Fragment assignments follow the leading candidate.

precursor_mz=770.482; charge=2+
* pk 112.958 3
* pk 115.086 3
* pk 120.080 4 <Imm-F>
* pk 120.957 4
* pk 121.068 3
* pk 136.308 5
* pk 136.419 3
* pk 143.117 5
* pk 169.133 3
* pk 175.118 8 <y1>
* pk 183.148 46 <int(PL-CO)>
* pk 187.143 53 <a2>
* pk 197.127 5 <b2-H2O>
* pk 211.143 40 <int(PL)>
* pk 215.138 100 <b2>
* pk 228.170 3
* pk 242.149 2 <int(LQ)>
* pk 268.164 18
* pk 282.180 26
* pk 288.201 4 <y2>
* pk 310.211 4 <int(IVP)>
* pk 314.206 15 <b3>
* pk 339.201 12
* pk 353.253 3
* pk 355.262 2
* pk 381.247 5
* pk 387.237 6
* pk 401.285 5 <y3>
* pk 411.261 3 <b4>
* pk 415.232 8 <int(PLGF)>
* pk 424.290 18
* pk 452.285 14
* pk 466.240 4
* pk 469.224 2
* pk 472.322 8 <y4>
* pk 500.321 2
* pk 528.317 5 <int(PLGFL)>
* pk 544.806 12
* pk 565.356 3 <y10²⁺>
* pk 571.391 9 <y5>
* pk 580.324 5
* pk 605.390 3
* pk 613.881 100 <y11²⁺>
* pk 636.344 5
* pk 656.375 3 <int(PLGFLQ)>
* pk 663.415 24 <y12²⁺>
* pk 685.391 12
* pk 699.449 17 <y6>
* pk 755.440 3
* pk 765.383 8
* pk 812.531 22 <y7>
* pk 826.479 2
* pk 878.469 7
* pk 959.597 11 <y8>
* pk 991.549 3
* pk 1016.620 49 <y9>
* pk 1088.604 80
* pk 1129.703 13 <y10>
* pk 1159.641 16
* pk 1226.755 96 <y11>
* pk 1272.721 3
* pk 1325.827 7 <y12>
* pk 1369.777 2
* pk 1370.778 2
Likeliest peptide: TIVPLGFLQVALLR (99%)
Modifications: none
Formula: C74H126N18O17
Explained intensity: 68%
Bond coverage: 12 of 13
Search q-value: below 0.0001
Precursor neutral mass: 1538.949 Da
Order taken from the database: T1-I2
Another precursor seems to contribute: GLPLAPLLEAVGSFR (2+), giving b3 (268.164) | b4 (381.247) | b5 (452.285) | y4 (466.240) | y6 (636.344) | y7 (765.383) | y8 (878.469) | y9 (991.549) | y10 (1088.604) | y11 (1159.641) | y12 (1272.721) | y13 (1369.777)

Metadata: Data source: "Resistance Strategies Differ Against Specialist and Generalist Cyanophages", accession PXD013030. Conditions of this sample: organism: Synechococcus; treatment: cyanophage infection. Proteins were cut into peptides with trypsin. The instrument was Q Exactive, and the fragmentation method was HCD.